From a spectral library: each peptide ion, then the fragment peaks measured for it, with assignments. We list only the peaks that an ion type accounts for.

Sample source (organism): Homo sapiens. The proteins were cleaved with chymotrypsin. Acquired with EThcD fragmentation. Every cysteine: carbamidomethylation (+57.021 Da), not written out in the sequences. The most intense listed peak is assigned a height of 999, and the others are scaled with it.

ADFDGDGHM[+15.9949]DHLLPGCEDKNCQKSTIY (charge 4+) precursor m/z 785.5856
595.32 320 z5
695.26 423 c7
892.04 291 c23+++
898.91 385 z15++
921.05 592 c24+++
950.88 574 c17++
955.45 326 z16++
979.36 375 c9
992.43 364 c26+++
992.76 746 c26+++ M+1
997.45 381 z8
1008.40 450 c18++
1018.09 356 z26+++
1072.44 670 c19++
1081.49 284 z18++
1125.55 264 z9
1129.47 999 c20++
1209.48 373 c21++
1223.54 286 z20++
1231.44 313 c11
1273.51 465 c22++
1309.56 364 z22++
1338.06 259 z23++
1344.53 271 c12
ID confidence: confident, 98%

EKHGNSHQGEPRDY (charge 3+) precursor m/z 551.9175
240.13 62 b2-H2O
275.17 421 c2
411.22 34 c3-H
412.23 144 c3
437.19 52 z3
468.25 35 c4-H
469.25 483 c4
545.91 61 p-H2O+++
582.29 44 c5-H
583.30 607 c5
663.29 819 z5
670.33 234 c6
687.84 888 c12++
720.31 411 z6
736.33 237 y6
745.35 952 c13++
754.84 156 z13++
848.37 525 z7
934.44 283 c8-H
935.45 619 c8
985.43 223 z8
992.47 999 c9
1001.45 46 y8
1072.46 571 z9
1088.48 155 y9
1186.50 508 z10
1202.52 35 y10
1218.56 153 c11
1243.53 156 z11
1259.54 97 y11
1374.67 272 c12
1375.67 281 c12 M+1
1380.58 739 z12
1381.59 757 z12+H
1396.60 76 y12
1489.69 86 c13
1509.69 76 z13+H
ID confidence: confident, 99%